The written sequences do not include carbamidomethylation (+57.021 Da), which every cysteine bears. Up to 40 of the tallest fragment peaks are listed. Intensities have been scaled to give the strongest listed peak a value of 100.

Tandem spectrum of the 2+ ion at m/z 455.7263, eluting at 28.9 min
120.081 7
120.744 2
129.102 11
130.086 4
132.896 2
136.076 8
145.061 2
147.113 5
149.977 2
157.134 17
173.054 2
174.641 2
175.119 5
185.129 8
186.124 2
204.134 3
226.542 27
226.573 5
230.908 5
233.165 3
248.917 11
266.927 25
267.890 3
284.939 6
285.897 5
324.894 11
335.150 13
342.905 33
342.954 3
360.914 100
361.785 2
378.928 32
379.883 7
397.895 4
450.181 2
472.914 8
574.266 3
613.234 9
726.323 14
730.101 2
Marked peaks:
175.119 y1 +R
335.150 y2 +C
450.181 y3 +D
613.234 y4 +Y
726.323 y5 +L
185.129 b2 +AI
157.134 a2
136.076 imm. Y
Assignment: AILYDCR [99%]
PTMs: only the fixed ones; Formula: C39H63N11O12S; Calculated mass: 909.4378 Da; Explained intensity: 19%; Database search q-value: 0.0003; Neutral mass: 909.438 Da; Order not fixed by the main ion series: A1-I2

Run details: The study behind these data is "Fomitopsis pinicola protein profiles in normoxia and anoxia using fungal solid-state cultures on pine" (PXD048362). Biological source: Fomitopsis pinicola. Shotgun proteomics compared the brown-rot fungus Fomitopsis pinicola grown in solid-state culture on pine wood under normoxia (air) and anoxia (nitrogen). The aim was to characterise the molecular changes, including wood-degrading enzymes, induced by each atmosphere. Protease for the digest: trypsin. Spectra were acquired on Orbitrap Exploris 480.